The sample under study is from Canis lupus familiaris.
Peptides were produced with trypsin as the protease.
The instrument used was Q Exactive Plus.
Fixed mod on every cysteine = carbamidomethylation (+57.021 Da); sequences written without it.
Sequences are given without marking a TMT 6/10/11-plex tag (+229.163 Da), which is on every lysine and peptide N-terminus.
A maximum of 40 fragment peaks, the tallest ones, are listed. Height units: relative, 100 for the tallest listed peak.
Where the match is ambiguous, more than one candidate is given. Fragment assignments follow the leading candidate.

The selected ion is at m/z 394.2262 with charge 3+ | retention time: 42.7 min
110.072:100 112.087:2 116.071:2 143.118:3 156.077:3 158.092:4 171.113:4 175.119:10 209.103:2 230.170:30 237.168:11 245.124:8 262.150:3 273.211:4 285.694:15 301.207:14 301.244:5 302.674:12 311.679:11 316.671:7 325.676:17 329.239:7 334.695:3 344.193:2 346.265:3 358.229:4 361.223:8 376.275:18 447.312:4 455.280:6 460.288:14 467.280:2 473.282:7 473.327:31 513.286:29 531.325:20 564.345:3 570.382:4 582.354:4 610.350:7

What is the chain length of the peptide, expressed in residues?
It contains 9 residues.

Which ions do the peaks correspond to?
110.072	imm. H
112.087	imm. R-NH3
143.118	internal AV-CO
158.092	y1-NH3
171.113	internal AV
175.119	y1
209.103	internal HA
230.170	whole tag
245.124	y2-NH3
262.150	y2
273.211	a1
301.207	b1
316.671	b4-H2O++
325.676	b4++
334.695	y6++
344.193	y3-NH3
361.223	y3
460.288	y4
513.286	b3
531.325	y5

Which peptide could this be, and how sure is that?
APN[Deamidated]HAVVSR
Confidence in the match: 95%
Alternative assignments: n/a

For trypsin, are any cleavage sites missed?
No site was missed.